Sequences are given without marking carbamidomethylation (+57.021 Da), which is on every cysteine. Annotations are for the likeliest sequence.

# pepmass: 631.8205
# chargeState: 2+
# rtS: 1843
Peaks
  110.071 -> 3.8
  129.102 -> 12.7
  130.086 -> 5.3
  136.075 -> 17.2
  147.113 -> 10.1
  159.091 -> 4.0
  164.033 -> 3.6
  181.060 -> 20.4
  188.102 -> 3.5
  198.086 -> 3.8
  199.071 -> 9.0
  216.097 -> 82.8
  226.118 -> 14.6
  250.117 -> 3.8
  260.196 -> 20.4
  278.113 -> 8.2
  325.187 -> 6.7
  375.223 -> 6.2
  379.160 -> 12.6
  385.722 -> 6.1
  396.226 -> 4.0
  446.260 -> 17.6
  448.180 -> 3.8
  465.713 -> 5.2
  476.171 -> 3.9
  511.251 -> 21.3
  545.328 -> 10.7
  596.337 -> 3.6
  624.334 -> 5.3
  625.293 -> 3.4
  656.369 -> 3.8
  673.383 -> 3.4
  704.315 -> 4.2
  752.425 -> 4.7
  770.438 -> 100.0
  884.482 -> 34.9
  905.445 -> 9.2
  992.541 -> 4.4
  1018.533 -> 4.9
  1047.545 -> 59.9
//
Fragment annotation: 770.438 y7, 216.097 b2, 1047.545 y9, 884.482 y8, 511.251 internal PQVAD, 260.196 y2, 446.260 y4, 136.075 imm(Y), 226.118 internal PQ, 129.102 y1-H2O, 379.160 b3, 545.328 y5, 147.113 y1, 199.071 b2-NH3, 278.113 internal YN, 325.187 internal PQV, 375.223 y3, 385.722 y7++, 624.334 internal PQVADL, 130.086 y1-NH3, 752.425 y7-H2O, 396.226 internal PQVA, 476.171 b4-NH3, 198.086 b2-H2O, 250.117 internal YN-CO, 188.102 a2, 673.383 y6
Candidate peptides:
  SQYNPQVADLK	near certain, 99%
Formula: C55H87N15O19; Monoisotopic mass: 1261.6303 Da; Precursor error: -3.0 ppm; Share of listed intensity explained: 87%; Bonds covered: 9 of 10; From protein: Peroxisome proliferator-activated receptor delta (PPARD, Q03181); Organism: Homo sapiens; Order not shown by the fragments: S1-Q2

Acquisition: The sample analysed here came from Homo sapiens. The spectra were recorded with HCD fragmentation.